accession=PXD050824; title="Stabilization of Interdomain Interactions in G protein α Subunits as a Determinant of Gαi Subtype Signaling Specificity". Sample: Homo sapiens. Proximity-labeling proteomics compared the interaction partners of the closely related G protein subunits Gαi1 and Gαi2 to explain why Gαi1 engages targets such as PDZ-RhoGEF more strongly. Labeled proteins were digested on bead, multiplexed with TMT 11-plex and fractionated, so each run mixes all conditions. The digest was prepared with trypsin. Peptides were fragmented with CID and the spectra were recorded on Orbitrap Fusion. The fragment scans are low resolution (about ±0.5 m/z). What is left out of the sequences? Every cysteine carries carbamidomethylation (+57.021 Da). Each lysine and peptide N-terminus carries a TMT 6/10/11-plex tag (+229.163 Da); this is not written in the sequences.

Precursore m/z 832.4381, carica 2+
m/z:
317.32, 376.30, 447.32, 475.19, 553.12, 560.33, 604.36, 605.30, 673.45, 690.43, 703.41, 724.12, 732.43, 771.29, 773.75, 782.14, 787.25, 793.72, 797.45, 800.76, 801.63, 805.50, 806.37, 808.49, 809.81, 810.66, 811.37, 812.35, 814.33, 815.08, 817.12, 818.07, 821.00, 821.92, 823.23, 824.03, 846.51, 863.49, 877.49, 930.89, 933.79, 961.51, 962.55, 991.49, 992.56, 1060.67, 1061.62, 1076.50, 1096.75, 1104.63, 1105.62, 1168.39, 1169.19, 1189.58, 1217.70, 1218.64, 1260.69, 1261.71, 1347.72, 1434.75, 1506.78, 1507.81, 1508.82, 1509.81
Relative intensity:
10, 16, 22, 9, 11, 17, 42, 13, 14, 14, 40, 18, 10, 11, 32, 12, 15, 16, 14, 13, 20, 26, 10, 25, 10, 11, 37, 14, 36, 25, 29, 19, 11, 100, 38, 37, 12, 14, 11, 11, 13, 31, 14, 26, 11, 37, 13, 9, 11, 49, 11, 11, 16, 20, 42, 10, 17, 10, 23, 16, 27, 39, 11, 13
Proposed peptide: SSAEVCQLLGSQR
Certainty: near certain
Elemental formula: C65[13C]4H119N20[15N]O24S
Theoretical neutral mass: 1662.8562 Da
Precursor mass error: +3.3 ppm
Matched intensity: 43%
Bond coverage: 9 of 12
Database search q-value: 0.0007
Protein match: Protein HEG homolog 1 (HEG1, Q9ULI3)
Protein positions: 1156-1168
Taxon: Homo sapiens
Neutral mass: 1662.862 Da
Order not shown by the fragments: G10-R13
Peak labels: b1 317.32, a2 376.30, y4 or a3 447.32, b3 475.19, y5 560.33, b4 604.36, b4 isotope 605.30, y6 673.45, b5 703.41, y7 801.63, p-H2O++ 823.23, b6 863.49, y8 961.51, y8 isotope 962.55, b7 991.49, b7 isotope 992.56, y9 1060.67, y9 isotope 1061.62, b8 1104.63, b8 isotope 1105.62, y10 1189.58, b9 1217.70, b9 isotope 1218.64, y11 1260.69, y11 isotope 1261.71, y12 1347.72